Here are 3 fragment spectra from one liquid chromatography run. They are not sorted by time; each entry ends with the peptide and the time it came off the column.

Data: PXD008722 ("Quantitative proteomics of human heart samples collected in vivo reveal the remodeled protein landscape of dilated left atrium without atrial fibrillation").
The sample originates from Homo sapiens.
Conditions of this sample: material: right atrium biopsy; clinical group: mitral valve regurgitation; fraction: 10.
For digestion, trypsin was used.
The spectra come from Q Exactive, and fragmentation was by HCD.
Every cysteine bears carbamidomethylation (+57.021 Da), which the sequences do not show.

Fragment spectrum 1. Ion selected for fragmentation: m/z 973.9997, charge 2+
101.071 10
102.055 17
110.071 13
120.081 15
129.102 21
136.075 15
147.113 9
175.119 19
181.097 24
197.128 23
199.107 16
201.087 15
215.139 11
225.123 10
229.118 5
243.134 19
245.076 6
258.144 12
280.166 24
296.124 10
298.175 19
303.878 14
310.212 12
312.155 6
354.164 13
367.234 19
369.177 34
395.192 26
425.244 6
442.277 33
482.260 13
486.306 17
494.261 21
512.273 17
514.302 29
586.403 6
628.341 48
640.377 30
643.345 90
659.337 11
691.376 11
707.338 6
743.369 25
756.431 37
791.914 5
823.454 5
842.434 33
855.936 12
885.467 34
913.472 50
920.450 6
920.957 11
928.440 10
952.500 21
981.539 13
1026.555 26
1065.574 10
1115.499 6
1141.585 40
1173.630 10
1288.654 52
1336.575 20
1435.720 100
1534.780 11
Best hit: VN[Deamidated]PTVFFDIAVDGEPLGR, probability 0.98
What each peak is:
102.055  imm. E
120.081  imm. F
175.119  y1
181.097  int. PT-H2O
199.107  int. PT
229.118  int. DI
280.166  int. PTV-H2O
298.175  int. PTV
312.155  b3
395.192  b4-H2O
442.277  y4
494.261  b5-H2O
512.273  b5
628.341  y6
659.337  b6
707.338  int. PTVFFD
743.369  y7
842.434  y8
913.472  y9
1026.555  y10
1141.585  y11
1288.654  y12
1435.720  y13
1534.780  y14
Elution time: 57.6 minutes

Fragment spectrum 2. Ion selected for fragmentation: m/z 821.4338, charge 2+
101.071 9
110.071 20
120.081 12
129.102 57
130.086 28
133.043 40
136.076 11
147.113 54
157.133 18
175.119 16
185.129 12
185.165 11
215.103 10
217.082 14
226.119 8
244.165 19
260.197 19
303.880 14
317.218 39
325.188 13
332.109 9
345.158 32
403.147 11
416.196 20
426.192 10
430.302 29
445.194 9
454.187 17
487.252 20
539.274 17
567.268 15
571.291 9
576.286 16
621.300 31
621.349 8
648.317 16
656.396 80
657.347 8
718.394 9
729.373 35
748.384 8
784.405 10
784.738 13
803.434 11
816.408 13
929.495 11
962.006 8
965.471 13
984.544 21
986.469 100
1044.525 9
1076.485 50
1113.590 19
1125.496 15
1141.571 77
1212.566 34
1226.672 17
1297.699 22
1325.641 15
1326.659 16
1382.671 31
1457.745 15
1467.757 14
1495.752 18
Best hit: ALCALEGRDPELGLK, probability 0.99
What each peak is:
129.102  y1-H2O
130.086  y1-NH3
133.043  imm. C(cam)
147.113  y1
157.133  a2
185.129  b2
260.197  y2
317.218  y3
345.158  b3
416.196  b4
430.302  y4
656.396  y6
729.373  y13++
748.384  b14++
984.544  y9
986.469  b9
1113.590  y10
1212.566  b11
1226.672  y11
1297.699  y12
1325.641  b12
1382.671  b13
1457.745  y13
1467.757  a14
1495.752  b14
Elution time: 38.7 minutes

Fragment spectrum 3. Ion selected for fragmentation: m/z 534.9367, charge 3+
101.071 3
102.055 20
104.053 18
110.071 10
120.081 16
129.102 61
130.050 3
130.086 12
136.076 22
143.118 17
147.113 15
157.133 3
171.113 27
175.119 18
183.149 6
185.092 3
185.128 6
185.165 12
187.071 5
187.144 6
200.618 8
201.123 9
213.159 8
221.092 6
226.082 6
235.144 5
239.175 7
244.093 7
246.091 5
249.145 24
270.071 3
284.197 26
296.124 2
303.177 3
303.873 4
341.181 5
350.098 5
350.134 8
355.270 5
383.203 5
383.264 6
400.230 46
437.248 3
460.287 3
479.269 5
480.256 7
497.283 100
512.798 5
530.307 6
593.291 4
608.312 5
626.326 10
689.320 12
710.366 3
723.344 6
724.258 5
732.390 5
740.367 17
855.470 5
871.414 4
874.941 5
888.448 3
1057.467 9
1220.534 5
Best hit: VALVYGQ[Deamidated]MNEPPGAR, probability 0.98
What each peak is:
102.055  imm. E
104.053  imm. M
136.076  imm. Y
143.118  a2
157.133  int. AL-CO
171.113  b2
175.119  y1
185.128  int. AL
185.165  int. LV-CO
187.071  int. GQ[Deamidated]
200.618  y4++
213.159  int. LV
221.092  int. YG
226.082  int. NE-H2O
244.093  int. NE
246.091  int. MN
249.145  y5++
284.197  b3
303.177  y3
350.134  int. YGQ[Deamidated]
355.270  a4
383.203  y4-NH3
383.264  b4
400.230  y4
480.256  y5-NH3
497.283  y5
608.312  y6-H2O
626.326  y6
723.344  y7-NH3
732.390  b7
740.367  y7
871.414  y8
1057.467  y10
1220.534  y11
Elution time: 38.9 minutes